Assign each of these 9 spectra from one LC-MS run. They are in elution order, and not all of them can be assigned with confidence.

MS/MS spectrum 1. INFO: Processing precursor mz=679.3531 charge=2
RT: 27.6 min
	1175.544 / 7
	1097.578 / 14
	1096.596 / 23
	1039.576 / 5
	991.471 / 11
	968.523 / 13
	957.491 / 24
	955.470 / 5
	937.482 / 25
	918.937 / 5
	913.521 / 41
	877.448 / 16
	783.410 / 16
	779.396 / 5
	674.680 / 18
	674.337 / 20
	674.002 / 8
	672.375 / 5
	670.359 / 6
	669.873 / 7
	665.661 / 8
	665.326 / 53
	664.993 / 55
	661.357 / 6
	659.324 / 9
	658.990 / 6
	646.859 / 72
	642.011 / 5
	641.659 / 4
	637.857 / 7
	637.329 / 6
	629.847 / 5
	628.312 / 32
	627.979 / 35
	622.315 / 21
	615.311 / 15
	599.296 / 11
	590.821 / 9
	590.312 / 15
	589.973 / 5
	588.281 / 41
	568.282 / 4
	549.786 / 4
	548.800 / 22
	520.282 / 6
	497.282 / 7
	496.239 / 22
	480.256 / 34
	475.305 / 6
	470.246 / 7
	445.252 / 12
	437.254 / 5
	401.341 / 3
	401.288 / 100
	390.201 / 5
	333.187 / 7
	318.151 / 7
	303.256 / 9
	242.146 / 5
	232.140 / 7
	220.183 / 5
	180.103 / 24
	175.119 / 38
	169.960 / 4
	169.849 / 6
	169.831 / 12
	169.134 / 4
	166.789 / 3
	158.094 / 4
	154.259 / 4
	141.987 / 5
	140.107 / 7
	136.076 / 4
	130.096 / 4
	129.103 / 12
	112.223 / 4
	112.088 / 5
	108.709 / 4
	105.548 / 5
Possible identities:
  LM(ox)GAGKK(prop)EHTGR via the M+1 peak [40%]
Labelled peaks:
* 112.088 = R-NH3 immonium
* 158.094 = y1-NH3
* 175.119 = y1
* 232.140 = y2
* 318.151 = b3
* 333.187 = y3
* 470.246 = y4
* 520.282 = y9 2+
* 548.800 = y10 2+
* 590.312 = y11-CH4SO 2+
* 599.296 = y5
* 622.315 = y11 2+
* 646.859 = precursor-CH4SO 2+
* 783.410 = y6
* 968.523 = y8
* 1039.576 = y9
* 1096.596 = y10

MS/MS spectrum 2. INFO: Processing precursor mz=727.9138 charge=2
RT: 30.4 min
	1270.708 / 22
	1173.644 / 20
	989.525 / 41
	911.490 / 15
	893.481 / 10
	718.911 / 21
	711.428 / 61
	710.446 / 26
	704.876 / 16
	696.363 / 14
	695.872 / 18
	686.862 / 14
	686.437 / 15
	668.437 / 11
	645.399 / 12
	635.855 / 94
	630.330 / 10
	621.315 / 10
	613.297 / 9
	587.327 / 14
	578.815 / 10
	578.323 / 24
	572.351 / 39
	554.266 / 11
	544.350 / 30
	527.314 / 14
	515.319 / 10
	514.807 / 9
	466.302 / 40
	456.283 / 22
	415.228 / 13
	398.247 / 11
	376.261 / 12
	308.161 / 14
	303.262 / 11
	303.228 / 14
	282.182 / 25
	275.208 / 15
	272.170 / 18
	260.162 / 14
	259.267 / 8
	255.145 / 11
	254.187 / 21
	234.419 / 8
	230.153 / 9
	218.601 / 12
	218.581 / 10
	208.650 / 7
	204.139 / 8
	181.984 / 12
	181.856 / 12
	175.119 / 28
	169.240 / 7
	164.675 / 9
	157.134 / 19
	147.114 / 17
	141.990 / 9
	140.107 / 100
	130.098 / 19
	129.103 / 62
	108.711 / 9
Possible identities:
  K(prop)PK(prop)SQETPATKK [85%]
Calculated monoisotopic mass: 1453.8140 Da; Protein's organism: Homo sapiens; Residues the ladder does not order: S4-E6, P8-A9
Labelled peaks:
* 129.103 = y1-H2O
* 147.114 = y1
* 157.134 = a1
* 254.187 = a2
* 275.208 = y2
* 282.182 = b2
* 376.261 = y3
* 466.302 = b3
* 527.314 = y5-NH3
* 544.350 = y5
* 578.323 = y10-H2O 2+
* 578.815 = y10-NH3 2+
* 587.327 = y10 2+
* 635.855 = y11 2+
* 645.399 = y6
* 718.911 = precursor-H2O 2+
* 893.481 = b7-H2O
* 911.490 = b7
* 989.525 = y9
* 1173.644 = y10
* 1270.708 = y11

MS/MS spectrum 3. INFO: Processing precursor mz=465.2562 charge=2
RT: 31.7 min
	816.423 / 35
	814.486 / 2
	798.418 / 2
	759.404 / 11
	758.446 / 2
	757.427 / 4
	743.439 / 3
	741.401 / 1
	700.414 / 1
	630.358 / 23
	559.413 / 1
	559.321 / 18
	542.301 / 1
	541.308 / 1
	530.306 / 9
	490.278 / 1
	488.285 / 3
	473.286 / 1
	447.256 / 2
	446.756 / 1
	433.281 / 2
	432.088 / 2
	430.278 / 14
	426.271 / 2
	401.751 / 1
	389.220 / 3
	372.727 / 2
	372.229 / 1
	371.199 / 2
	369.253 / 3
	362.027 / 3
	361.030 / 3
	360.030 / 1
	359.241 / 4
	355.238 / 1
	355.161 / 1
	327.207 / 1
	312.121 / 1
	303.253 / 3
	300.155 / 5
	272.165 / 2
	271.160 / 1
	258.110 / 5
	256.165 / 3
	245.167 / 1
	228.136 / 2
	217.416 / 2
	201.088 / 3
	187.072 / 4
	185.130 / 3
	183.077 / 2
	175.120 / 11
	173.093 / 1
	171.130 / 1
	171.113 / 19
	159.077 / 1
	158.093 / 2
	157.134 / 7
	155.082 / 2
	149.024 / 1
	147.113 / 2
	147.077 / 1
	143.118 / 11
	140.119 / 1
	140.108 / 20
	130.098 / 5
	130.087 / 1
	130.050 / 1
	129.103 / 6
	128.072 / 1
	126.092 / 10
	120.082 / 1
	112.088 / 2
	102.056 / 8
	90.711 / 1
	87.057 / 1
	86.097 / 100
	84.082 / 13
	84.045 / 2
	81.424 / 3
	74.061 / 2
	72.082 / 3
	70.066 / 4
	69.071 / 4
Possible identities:
  IGEAEAK(prop)R [90%]
Calculated monoisotopic mass: 928.4978 Da; Protein's organism: Homo sapiens; Residues the ladder does not order: none
Labelled peaks:
* 84.045 = E-H2O immonium
* 86.097 = L/I immonium
* 102.056 = E immonium
* 112.088 = R-NH3 immonium
* 143.118 = a2
* 158.093 = y1-NH3
* 159.077 = internal-GE-CO
* 171.113 = b2
* 173.093 = internal-EA-CO
* 175.120 = y1
* 183.077 = internal-EA-H2O
* 187.072 = internal-GE
* 201.088 = internal-EA
* 256.165 = internal-AK(prop)
* 258.110 = internal-GEA
* 271.160 = y4-H2O 2+
* 272.165 = a3
* 300.155 = b3
* 359.241 = y2
* 430.278 = y3
* 541.308 = y4-H2O
* 559.321 = y4
* 630.358 = y5
* 759.404 = y6
* 798.418 = y7-H2O
* 816.423 = y7

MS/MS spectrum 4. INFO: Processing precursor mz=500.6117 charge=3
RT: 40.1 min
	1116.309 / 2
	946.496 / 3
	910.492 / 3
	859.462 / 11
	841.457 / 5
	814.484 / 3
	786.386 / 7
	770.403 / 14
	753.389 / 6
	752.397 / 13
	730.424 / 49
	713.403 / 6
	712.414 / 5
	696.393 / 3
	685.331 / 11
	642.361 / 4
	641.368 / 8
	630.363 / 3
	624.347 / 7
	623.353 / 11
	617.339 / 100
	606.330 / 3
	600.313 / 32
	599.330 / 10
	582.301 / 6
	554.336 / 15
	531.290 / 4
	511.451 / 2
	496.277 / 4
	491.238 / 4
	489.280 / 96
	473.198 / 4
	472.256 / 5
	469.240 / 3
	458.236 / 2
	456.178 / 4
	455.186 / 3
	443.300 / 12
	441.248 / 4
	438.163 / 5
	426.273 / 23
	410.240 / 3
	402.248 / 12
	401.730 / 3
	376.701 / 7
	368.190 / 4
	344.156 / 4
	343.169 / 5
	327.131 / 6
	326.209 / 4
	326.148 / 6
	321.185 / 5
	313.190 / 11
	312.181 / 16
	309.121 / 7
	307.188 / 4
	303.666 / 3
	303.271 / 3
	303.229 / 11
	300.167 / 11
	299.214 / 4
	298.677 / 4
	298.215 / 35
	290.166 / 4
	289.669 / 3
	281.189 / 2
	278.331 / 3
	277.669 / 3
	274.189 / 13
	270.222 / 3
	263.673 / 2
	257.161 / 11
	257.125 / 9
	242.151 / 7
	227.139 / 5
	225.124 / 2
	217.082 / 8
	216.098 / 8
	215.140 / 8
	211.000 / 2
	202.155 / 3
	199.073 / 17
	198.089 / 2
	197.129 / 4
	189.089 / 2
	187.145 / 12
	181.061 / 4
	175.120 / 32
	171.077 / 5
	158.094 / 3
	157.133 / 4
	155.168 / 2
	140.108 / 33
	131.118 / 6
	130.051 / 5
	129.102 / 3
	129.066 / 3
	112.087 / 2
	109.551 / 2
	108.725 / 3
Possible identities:
  LK(prop)QQSELQSQVR [85%]
Calculated monoisotopic mass: 1498.8104 Da; Protein's organism: Homo sapiens; Residues the ladder does not order: L1-K2
Labelled peaks:
* 112.087 = R-NH3 immonium
* 158.094 = y1-NH3
* 175.120 = y1
* 189.089 = internal-SE-CO
* 198.089 = internal-QS-H2O
* 199.073 = internal-SE-H2O
* 216.098 = internal-QS
* 217.082 = internal-SE
* 242.151 = internal-LQ
* 257.125 = internal-QQ
* 257.161 = y2-NH3
* 270.222 = a2
* 274.189 = y2
* 277.669 = b4 2+
* 281.189 = b2-NH3
* 298.215 = b2
* 300.167 = y5-H2O 2+
* 312.181 = b5-H2O 2+
* 313.190 = internal-K(prop)Q
* 321.185 = b5 2+
* 326.148 = internal-QQS-H2O
* 344.156 = internal-QQS
* 376.701 = b6-H2O 2+
* 402.248 = y3
* 426.273 = b3
* 441.248 = internal-K(prop)QQ
* 472.256 = y4-NH3
* 473.198 = internal-QQSE
* 489.280 = y4
* 554.336 = b4
* 599.330 = y5-H2O
* 600.313 = y5-NH3
* 617.339 = y5
* 623.353 = b5-H2O
* 641.368 = b5
* 712.414 = y6-H2O
* 713.403 = y6-NH3
* 730.424 = y6
* 752.397 = b6-H2O
* 770.403 = b6
* 841.457 = y7-H2O
* 859.462 = y7
* 946.496 = y8

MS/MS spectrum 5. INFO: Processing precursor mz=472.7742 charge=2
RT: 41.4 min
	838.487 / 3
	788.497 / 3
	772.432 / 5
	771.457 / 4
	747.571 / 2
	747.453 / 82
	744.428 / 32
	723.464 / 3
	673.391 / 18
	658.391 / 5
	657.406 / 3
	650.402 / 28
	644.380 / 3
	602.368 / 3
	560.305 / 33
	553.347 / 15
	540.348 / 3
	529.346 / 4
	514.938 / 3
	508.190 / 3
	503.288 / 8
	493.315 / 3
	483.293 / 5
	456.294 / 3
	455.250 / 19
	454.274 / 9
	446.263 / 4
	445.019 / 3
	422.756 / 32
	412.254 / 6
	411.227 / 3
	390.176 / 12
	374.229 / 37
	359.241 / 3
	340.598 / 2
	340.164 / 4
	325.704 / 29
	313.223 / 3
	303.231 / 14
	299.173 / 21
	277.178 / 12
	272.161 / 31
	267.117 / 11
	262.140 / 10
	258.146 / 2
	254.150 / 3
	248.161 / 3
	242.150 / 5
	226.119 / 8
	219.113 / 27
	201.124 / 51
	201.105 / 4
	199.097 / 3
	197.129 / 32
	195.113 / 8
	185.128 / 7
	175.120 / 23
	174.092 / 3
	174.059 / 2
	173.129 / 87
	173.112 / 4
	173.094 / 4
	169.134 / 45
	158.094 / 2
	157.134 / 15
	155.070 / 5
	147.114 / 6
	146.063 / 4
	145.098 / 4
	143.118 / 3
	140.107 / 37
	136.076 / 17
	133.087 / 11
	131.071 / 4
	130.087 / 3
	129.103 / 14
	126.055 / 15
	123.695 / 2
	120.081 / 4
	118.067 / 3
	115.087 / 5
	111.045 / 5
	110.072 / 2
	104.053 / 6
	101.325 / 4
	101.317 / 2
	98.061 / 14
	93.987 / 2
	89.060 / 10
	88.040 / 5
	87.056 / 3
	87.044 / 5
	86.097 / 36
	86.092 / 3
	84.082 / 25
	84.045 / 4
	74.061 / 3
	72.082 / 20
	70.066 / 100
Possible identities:
  SLALGGK(prop)KD [85%]
Calculated monoisotopic mass: 943.5338 Da; Protein's organism: Homo sapiens; Residues the ladder does not order: S1-L2, K8-D9
Labelled peaks:
* 84.082 = K-NH3 immonium
* 86.097 = L/I immonium
* 88.040 = D immonium
* 173.129 = a2
* 201.124 = b2
* 242.150 = internal-ALG
* 254.150 = b3-H2O
* 262.140 = y2
* 272.161 = b3
* 299.173 = internal-GGK(prop)
* 412.254 = internal-LGGK(prop)
* 446.263 = y3
* 503.288 = y4
* 560.305 = y5
* 673.391 = y6
* 744.428 = y7

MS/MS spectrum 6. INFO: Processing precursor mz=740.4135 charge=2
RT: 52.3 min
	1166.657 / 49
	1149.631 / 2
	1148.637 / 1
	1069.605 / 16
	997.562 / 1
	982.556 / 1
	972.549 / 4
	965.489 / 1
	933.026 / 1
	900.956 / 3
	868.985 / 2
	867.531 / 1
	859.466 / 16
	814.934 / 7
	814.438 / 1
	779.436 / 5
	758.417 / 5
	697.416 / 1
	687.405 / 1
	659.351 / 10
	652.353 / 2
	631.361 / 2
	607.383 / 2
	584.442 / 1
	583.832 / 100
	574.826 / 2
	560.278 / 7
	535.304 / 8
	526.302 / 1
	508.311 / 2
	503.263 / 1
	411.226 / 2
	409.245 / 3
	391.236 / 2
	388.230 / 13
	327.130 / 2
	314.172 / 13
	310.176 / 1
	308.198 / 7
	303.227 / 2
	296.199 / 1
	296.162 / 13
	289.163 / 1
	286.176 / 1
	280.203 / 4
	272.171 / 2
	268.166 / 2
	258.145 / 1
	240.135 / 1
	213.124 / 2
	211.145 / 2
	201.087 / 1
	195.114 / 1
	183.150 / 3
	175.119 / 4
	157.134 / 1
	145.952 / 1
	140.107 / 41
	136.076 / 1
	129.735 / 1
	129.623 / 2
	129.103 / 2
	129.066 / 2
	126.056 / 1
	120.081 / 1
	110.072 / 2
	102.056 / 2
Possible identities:
  EK(prop)PPITVVGDVGGR [90%]
Calculated monoisotopic mass: 1478.8093 Da; Residues the ladder does not order: E1-K2
Labelled peaks:
* 102.056 = a1
* 175.119 = y1
* 183.150 = internal-PI-CO
* 195.114 = internal-PP
* 211.145 = internal-PI
* 286.176 = a2
* 289.163 = y3
* 296.162 = b2-H2O
* 308.198 = internal-PPI
* 314.172 = b2
* 388.230 = y4
* 409.245 = internal-PPIT
* 411.226 = b3
* 503.263 = y5
* 508.311 = internal-PPITV
* 526.302 = y11-H2O 2+
* 535.304 = y11 2+
* 560.278 = y6
* 574.826 = y12-H2O 2+
* 583.832 = y12 2+
* 607.383 = internal-PPITVV
* 659.351 = y7
* 758.417 = y8
* 859.466 = y9
* 972.549 = y10
* 1069.605 = y11
* 1148.637 = y12-H2O
* 1149.631 = y12-NH3
* 1166.657 = y12

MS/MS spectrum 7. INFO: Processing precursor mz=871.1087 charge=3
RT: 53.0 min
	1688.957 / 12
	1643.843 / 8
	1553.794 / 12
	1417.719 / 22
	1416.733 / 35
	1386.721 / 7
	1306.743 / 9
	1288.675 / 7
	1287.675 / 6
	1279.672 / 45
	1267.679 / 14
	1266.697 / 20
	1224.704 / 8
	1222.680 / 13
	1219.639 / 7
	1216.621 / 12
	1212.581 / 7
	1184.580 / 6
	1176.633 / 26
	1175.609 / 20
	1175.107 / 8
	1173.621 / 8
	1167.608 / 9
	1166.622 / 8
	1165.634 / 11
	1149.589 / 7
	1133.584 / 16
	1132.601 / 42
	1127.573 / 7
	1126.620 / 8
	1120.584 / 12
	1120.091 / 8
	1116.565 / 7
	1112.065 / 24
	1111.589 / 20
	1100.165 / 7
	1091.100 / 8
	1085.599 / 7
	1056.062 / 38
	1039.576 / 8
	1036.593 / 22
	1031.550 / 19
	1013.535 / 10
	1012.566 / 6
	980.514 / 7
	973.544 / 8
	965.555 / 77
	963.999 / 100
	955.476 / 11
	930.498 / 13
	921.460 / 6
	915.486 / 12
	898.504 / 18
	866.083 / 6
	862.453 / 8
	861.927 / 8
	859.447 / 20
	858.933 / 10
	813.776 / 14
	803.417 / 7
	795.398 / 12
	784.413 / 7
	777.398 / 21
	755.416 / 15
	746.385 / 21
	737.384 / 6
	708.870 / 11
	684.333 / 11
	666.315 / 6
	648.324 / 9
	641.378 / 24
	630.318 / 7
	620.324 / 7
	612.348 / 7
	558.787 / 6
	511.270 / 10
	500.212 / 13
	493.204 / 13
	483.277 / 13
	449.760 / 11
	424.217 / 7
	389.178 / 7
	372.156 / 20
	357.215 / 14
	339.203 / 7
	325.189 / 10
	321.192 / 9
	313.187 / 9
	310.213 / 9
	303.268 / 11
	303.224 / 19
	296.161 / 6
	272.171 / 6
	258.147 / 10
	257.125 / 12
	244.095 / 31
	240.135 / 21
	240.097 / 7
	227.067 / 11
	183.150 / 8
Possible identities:
  DQQQK(prop)PLYHHFTTAINTENIR via the M+1 peak [90%]
Calculated monoisotopic mass: 2609.2986 Da; Protein's organism: Homo sapiens; Residues the ladder does not order: D1-Q2, A14-I15, N16-R21
Labelled peaks:
* 227.067 = b2-NH3
* 244.095 = b2
* 257.125 = internal-QQ
* 313.187 = internal-QK(prop)
* 372.156 = b3
* 500.212 = b4
* 511.270 = internal-PLYH
* 648.324 = internal-PLYHH
* 666.315 = b5-H2O
* 684.333 = b5
* 708.870 = y12 2+
* 746.385 = y6
* 777.398 = y13 2+
* 795.398 = internal-PLYHHF
* 858.933 = y14 2+
* 915.486 = y15 2+
* 930.498 = y8
* 955.476 = y16-NH3 2+
* 963.999 = y16 2+
* 1013.535 = y9-H2O
* 1031.550 = y9
* 1056.062 = y17 2+
* 1111.589 = y18-NH3 2+
* 1120.091 = y18 2+
* 1120.584 = y18 2+ iso1
* 1132.601 = y10
* 1175.107 = y19-H2O 2+
* 1175.609 = y19-NH3 2+
* 1279.672 = y11
* 1416.733 = y12
* 1553.794 = y13

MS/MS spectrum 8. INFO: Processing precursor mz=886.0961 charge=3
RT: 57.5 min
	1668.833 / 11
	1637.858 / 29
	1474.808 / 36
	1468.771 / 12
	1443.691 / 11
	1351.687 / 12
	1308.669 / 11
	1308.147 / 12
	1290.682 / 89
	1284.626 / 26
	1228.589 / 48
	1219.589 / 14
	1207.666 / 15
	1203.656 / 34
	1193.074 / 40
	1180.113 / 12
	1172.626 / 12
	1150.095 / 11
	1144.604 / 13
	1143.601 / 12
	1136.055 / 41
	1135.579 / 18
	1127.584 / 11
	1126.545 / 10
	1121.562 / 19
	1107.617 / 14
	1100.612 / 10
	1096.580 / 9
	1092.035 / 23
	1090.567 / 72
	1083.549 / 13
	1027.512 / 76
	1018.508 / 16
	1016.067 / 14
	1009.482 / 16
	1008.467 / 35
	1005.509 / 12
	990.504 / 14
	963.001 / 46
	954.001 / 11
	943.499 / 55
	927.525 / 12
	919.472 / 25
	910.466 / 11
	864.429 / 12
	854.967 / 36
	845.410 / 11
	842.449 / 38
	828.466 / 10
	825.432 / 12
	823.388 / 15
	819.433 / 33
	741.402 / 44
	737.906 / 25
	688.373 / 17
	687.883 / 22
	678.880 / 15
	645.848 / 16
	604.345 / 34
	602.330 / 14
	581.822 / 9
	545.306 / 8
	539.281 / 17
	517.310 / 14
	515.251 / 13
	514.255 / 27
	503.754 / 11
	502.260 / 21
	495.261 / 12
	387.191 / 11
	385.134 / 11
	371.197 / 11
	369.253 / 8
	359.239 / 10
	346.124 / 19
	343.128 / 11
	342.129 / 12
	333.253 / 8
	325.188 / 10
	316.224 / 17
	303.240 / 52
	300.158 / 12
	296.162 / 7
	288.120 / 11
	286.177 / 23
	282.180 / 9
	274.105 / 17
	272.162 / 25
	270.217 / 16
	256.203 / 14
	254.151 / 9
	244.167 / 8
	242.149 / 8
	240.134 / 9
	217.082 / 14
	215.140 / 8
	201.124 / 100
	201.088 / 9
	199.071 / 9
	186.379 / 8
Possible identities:
  SIADSEESEAYK(prop)SLFTTHSSAK(prop)R [90%]
Calculated monoisotopic mass: 2655.2664 Da; Protein's organism: Homo sapiens; Residues the ladder does not order: S1-I2, S20-A21, K22-R23
Labelled peaks:
* 199.071 = internal-SE-H2O
* 201.088 = internal-EA
* 201.124 = b2
* 217.082 = internal-SE
* 244.167 = a3
* 254.151 = b3-H2O
* 272.162 = b3
* 274.105 = internal-ADS
* 288.120 = internal-SEA
* 300.158 = internal-IAD
* 346.124 = internal-SEE
* 359.239 = y2
* 371.197 = y6 2+
* 387.191 = b4
* 517.310 = y4
* 602.330 = y10 2+
* 604.345 = y5
* 645.848 = y11 2+
* 737.906 = y12 2+
* 741.402 = y6
* 819.433 = y13 2+
* 825.432 = y7-NH3
* 842.449 = y7
* 854.967 = y14 2+
* 910.466 = y15-H2O 2+
* 919.472 = y15 2+
* 943.499 = y8
* 954.001 = y16-H2O 2+
* 963.001 = y16 2+
* 1018.508 = y17-H2O 2+
* 1027.512 = y17 2+
* 1090.567 = y9
* 1092.035 = y18 2+
* 1126.545 = y19-H2O 2+
* 1193.074 = y20 2+
* 1203.656 = y10
* 1219.589 = y21-H2O 2+
* 1228.589 = y21 2+
* 1290.682 = y11
* 1474.808 = y12
* 1637.858 = y13

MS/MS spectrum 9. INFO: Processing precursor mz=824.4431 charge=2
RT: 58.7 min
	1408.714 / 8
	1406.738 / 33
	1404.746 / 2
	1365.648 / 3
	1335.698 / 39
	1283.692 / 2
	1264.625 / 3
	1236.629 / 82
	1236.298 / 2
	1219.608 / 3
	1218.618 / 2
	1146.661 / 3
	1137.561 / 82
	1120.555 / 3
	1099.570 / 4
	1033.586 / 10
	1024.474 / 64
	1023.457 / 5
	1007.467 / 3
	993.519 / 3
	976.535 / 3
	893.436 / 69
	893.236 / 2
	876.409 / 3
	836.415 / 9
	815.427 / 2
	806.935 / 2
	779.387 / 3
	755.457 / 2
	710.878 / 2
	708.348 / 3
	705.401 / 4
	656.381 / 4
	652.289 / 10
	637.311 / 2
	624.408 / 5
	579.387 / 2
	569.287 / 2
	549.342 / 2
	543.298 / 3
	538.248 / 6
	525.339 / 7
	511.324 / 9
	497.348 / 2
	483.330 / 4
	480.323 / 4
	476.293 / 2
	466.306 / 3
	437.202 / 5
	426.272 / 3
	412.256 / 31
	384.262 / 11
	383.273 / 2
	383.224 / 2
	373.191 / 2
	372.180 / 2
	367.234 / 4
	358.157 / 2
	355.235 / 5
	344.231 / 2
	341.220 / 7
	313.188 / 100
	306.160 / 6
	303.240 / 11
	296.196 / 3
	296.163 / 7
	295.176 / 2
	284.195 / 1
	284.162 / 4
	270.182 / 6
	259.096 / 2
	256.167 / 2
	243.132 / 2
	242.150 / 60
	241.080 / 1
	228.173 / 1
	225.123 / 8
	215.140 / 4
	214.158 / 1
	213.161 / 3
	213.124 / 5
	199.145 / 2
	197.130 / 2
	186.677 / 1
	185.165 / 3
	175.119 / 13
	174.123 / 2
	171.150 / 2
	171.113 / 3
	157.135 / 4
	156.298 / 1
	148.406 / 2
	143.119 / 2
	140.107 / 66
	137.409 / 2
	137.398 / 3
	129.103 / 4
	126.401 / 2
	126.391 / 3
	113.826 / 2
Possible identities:
  GK(prop)AVVLMGK(prop)NTMMR [90%]
Calculated monoisotopic mass: 1646.8670 Da; Protein's organism: Homo sapiens; Residues the ladder does not order: G1-K2
Labelled peaks:
* 143.119 = internal-AV-CO
* 171.113 = internal-AV
* 171.150 = internal-VV-CO
* 175.119 = y1
* 185.165 = internal-VL-CO
* 199.145 = internal-VV
* 213.161 = internal-VL
* 214.158 = a2
* 225.123 = b2-NH3
* 228.173 = internal-K(prop)A-CO
* 242.150 = b2
* 256.167 = internal-K(prop)A
* 270.182 = internal-AVV
* 295.176 = b3-H2O
* 296.163 = b3-NH3
* 306.160 = y2
* 313.188 = b3
* 355.235 = internal-K(prop)AV
* 373.191 = internal-MGK(prop)
* 384.262 = a4
* 412.256 = b4
* 437.202 = y3
* 483.330 = a5
* 511.324 = b5
* 538.248 = y4
* 569.287 = y9 2+
* 624.408 = b6
* 652.289 = y5
* 755.457 = b7
* 836.415 = y6
* 876.409 = y7-NH3
* 893.436 = y7
* 1024.474 = y8
* 1137.561 = y9
* 1218.618 = y10-H2O
* 1219.608 = y10-NH3
* 1236.629 = y10
* 1335.698 = y11
* 1406.738 = y12

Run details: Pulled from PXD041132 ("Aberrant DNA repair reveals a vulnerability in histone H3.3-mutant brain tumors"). The sample material stems from Homo sapiens. The study asks how pediatric glioma histone H3.3 mutations (K27M, G34R, G34V) affect histone modifications alongside aberrant DNA repair. U2OS cells expressing SNAP-tagged wild-type or mutant H3.3 were extracted, and histone bands were profiled for post-translational modifications by label-free LC-MS/MS, with solvent blanks included. The sample: strain: U2OS; material: cells (histone gel bands from total extract). Protease for the digest: trypsin. Note that the data were acquired on Q Exactive HF with HCD fragmentation.